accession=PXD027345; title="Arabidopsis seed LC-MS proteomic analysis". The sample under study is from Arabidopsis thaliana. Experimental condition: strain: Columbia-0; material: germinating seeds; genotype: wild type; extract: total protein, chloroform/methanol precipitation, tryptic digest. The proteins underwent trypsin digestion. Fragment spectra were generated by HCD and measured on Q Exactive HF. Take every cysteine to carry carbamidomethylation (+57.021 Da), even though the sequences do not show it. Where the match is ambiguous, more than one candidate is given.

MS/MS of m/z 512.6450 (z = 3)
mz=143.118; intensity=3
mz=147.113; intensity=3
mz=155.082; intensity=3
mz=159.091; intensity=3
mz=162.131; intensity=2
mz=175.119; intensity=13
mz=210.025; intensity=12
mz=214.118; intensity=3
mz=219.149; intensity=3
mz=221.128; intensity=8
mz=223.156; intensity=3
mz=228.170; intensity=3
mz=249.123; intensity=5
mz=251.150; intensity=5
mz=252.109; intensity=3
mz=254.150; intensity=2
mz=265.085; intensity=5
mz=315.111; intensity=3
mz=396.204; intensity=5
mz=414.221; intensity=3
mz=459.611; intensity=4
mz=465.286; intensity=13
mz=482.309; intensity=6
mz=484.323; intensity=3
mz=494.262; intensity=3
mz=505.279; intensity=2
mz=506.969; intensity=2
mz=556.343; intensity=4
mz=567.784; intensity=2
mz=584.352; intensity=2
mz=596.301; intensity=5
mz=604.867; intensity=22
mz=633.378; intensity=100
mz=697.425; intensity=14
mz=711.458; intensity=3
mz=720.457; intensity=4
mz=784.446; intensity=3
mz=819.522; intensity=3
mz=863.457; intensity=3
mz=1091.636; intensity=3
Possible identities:
  (+43.01)-VKGPFQVVRPPLR	high, 85%
Chemical formula: C71H118N22O16
Monoisotopic mass: 1534.9096 Da
Neutral mass: 1534.913 Da
What each peak is: 175.119 = y_1, 482.309 = y_4, 556.343 = y_9^2+, 604.867 = y_10^2+, 633.378 = y_11^2+, 697.425 = y_12^2+, 465.286 = y_4-NH3, 720.457 = y_6-NH3, 819.522 = y_7-NH3, 254.150 = b_2-NH3, 506.969 = p-NH3^3+, 155.082 = int. GP